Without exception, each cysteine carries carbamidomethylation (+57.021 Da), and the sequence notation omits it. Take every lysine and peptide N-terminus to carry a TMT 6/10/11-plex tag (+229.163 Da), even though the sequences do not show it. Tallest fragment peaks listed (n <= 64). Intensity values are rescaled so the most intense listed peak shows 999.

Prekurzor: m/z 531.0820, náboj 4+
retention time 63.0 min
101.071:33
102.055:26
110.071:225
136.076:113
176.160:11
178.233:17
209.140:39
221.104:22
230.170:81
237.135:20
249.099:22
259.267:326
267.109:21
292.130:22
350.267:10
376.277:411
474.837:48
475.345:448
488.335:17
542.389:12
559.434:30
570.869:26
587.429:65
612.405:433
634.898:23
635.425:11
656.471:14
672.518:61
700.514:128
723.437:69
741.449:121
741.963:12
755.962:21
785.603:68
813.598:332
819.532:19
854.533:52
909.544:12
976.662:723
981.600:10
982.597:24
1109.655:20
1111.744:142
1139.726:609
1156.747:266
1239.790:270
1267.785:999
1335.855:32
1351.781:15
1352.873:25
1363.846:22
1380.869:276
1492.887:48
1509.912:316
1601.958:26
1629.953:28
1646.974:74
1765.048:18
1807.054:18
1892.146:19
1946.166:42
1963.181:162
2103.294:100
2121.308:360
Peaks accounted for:
| m/z | ion |
|---|---|
| 376.277 | y1 |
| 475.345 | y2 |
| 612.405 | y3 |
| 741.449 | y4 |
| 854.533 | y5 |
| 982.597 | y6 |
| 587.429 | b1 |
| 700.514 | b2 |
| 813.598 | b3 |
| 976.662 | b4 |
| 1139.726 | b5 |
| 1267.785 | b6 |
| 1380.869 | b7 |
| 1509.912 | b8 |
| 1646.974 | b9 |
| 723.437 | y4-H2O |
| 1363.846 | b7-NH3 |
| 1492.887 | b8-NH3 |
| 1629.953 | b9-NH3 |
| 559.434 | a1 |
| 672.518 | a2 |
| 785.603 | a3 |
| 1239.790 | a6 |
| 1352.873 | a7 |
| 2121.308 | precursor |
| 209.140 | int. HV-CO |
| 237.135 | int. HV |
| 249.099 | int. EH-H2O |
| 267.109 | int. EH |
| 292.130 | int. YQ |
| 101.071 | immonium Q |
| 102.055 | immonium E |
| 110.071 | immonium H |
| 136.076 | immonium Y |
| 230.170 | tag ion |
Peptide: KIIYYQLEHVK [99%]
Modified residues: only the fixed ones | Calculated monoisotopic mass: 2120.2966 Da | Matched intensity: 82% | Bonds covered: 10 of 10 | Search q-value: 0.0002 | Protein: Spore coat protein B (cotB, P07789) | Residues: 57-67

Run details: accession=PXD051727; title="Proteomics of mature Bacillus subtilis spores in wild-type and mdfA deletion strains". Sample: Bacillus subtilis PY79. Recorded for this sample: strain: PY79; material: mature spores; extract: high pH reversed-phase peptide fraction; fraction: 7. The digest was prepared with trypsin. Measured on Orbitrap Fusion.